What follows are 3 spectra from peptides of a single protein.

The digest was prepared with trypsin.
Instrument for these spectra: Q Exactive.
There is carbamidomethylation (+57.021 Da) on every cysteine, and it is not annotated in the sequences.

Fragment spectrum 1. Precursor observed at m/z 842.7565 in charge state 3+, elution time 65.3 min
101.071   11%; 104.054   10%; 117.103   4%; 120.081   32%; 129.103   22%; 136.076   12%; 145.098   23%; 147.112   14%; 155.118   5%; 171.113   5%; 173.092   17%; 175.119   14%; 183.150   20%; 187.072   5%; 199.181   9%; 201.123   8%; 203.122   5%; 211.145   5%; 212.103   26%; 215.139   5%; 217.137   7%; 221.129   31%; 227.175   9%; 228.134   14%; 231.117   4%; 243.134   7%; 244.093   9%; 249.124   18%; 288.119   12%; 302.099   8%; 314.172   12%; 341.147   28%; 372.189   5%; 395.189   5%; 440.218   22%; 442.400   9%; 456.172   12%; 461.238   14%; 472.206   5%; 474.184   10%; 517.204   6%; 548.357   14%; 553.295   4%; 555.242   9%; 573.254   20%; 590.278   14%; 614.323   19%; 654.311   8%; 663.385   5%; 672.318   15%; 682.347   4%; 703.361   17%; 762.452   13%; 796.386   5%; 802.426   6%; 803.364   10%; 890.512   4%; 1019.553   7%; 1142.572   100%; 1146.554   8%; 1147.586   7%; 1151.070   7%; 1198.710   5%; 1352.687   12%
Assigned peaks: 147.112 -> y1+; 461.238 -> y4+; 231.117 -> y4++; 590.278 -> y5+; 703.361 -> y6+; 802.426 -> y7+; 1142.572 -> y10+; 1352.687 -> y12+; 173.092 -> b2+; 288.119 -> b3+; 474.184 -> b5+; 573.254 -> b6+; 672.318 -> b7+; 803.364 -> b8+; 129.103 -> y1-H2O+; 341.147 -> b4-H2O+; 456.172 -> b5-H2O+; 555.242 -> b6-H2O+; 654.311 -> b7-H2O+; 145.098 -> a2+; 171.113 -> internal-IG; 183.150 -> internal-PL-CO; 187.072 -> internal-AD; 211.145 -> internal-PL; 212.103 -> internal-NP; 215.139 -> internal-IE-CO; 243.134 -> internal-IE; 244.093 -> internal-NE; 302.099 -> internal-DAD; 314.172 -> internal-DVV; 372.189 -> internal-IGSN; 553.295 -> internal-PNEVI; 104.054 -> immonium M
Best match: TADADVVMIGSNPLPNEVIENAEK, secure

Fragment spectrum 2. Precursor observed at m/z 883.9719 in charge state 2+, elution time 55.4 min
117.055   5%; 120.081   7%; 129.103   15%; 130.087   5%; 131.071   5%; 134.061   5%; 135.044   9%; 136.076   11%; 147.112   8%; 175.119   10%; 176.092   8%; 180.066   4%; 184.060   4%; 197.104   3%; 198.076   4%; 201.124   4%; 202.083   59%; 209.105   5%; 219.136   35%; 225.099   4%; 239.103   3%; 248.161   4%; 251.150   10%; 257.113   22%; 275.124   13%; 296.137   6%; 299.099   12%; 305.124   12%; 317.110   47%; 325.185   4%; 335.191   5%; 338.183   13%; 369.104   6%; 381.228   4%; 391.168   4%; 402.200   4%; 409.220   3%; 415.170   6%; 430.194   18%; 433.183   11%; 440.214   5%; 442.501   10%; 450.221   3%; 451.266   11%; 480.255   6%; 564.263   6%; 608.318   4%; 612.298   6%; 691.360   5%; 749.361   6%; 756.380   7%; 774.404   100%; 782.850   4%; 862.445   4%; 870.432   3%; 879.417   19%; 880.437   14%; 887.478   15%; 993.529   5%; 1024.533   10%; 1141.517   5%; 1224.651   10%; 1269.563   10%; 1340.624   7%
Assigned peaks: 147.112 -> y1+; 248.161 -> y2+; 335.191 -> y3+; 450.221 -> y4+; 564.263 -> y5+; 774.404 -> y7+; 887.478 -> y8+; 1024.533 -> y9+; 1224.651 -> y11+; 202.083 -> b2+; 317.110 -> b3+; 430.194 -> b4+; 880.437 -> b8+; 993.529 -> b9+; 129.103 -> y1-H2O+; 130.087 -> y1-NH3+; 756.380 -> y7-H2O+; 299.099 -> b3-H2O+; 612.298 -> b6-H2O+; 862.445 -> b8-H2O+; 402.200 -> a4+; 201.124 -> internal-IS; 251.150 -> internal-LH; 325.185 -> internal-PLN; 338.183 -> internal-SLH; 440.214 -> internal-PLND; 451.266 -> internal-ISLH
Best match: NSDIISLHLPLNDSTK, secure

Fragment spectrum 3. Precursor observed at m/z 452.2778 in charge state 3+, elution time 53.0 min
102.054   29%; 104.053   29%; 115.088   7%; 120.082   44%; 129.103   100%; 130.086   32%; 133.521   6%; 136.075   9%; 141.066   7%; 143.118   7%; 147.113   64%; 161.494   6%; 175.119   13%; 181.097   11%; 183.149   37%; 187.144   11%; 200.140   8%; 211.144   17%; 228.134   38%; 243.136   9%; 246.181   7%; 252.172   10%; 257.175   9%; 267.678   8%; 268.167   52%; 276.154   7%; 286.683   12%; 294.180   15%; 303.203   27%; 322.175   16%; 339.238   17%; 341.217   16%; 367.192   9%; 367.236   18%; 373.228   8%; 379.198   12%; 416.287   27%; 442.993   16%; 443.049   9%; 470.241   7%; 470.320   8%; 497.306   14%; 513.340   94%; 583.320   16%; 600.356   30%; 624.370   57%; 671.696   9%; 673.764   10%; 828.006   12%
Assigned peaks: 147.113 -> y1+; 246.181 -> y2+; 303.203 -> y3+; 416.287 -> y4+; 513.340 -> y5+; 257.175 -> y5++; 373.228 -> b3+; 600.356 -> b5+; 129.103 -> y1-H2O+; 130.086 -> y1-NH3+; 624.370 -> y6-H2O+; 470.241 -> b4-NH3+; 268.167 -> internal-PLG; 341.217 -> internal-INL; 367.236 -> internal-PLGV; 102.054 -> immonium E; 104.053 -> immonium M
Best match: MKINLIEPLGVK, secure

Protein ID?
4-phosphoerythronate dehydrogenase (pdxB, A0A0B7GYK1, Treponema phagedenis).

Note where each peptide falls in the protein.
MKINLIEPLGVK (1-12), TADADVVMIGSNPLPNEVIENAEK (47-70), NSDIISLHLPLNDSTK (198-213).

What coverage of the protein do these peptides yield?
Residue count: 52 covered of 318 total (16%).